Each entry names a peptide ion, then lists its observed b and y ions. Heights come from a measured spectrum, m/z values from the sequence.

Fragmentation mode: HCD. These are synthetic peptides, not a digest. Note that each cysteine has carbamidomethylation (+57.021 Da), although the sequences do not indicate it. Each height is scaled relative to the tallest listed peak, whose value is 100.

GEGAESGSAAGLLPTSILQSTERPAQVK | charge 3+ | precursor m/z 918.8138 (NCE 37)
147.113 11 y1
187.071 42 b2
244.093 56 b3
246.181 6 y2
315.130 13 b4
542.330 18 y5
628.852 6 y11²⁺
698.431 17 y6
728.910 8 y13²⁺
779.433 4 y14²⁺
827.473 6 y7
827.960 46 y15²⁺
884.502 14 y16²⁺
928.521 16 y8
987.438 3 b12
1005.073 4 y19²⁺
1015.553 41 y9
1143.612 45 y10
1256.696 52 y11
1369.780 12 y12
1456.812 14 y13
1557.859 11 y14
1654.912 100 y15
1767.996 8 y16

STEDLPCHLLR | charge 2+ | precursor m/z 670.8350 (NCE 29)
175.119 8 y1
189.087 14 b2
288.203 5 y2
398.218 18 y6²⁺
401.287 4 y3
433.157 28 b4
454.760 11 y7²⁺
512.274 3 y8²⁺
538.346 5 y4
546.241 4 b5
576.795 7 y9²⁺
627.319 5 y10²⁺
698.377 7 y5
795.429 100 y6
908.513 12 y7
1023.540 16 y8
1152.583 12 y9
1166.551 2 b10

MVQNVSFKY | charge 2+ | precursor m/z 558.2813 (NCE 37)
182.081 56 y1
231.116 38 b2
310.176 100 y2
359.175 20 b3
457.245 28 y3
473.218 9 b4
544.277 53 y4
572.286 7 b5
643.345 15 y5
757.388 28 y6
885.446 24 y7
984.515 13 y8

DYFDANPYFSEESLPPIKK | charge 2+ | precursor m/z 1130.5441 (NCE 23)
147.113 3 y1
275.208 9 y2
279.098 13 b2
426.166 7 b3
485.345 8 y4
541.193 14 b4
582.397 100 y5
612.230 22 b5
695.481 3 y6
726.273 27 b6
767.911 15 y13²⁺
782.513 8 y7
823.326 3 b7
824.933 16 y14²⁺
860.451 28 y15²⁺
911.556 5 y8
917.965 9 y16²⁺
986.389 5 b8
991.499 14 y17²⁺
1040.599 5 y9
1073.031 17 y18²⁺
1127.631 27 y10
1133.457 10 b9
1220.490 2 b10
1274.699 12 y11
1349.532 2 b11
1437.762 4 y12
1478.575 4 b12
1534.815 66 y13
1565.607 3 b13
1648.858 12 y14
1678.691 14 b14
1719.895 2 y15
1834.922 1 y16
1985.880 2 b17

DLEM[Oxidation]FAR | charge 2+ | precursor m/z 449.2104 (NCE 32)
175.119 38 y1
229.118 44 b2
246.156 31 y2
270.634 3 y4²⁺
335.155 2 y5²⁺
358.161 10 b3
391.697 3 y6²⁺
393.224 71 y3
505.196 1 b4
540.260 55 y4
669.302 100 y5
782.387 1 y6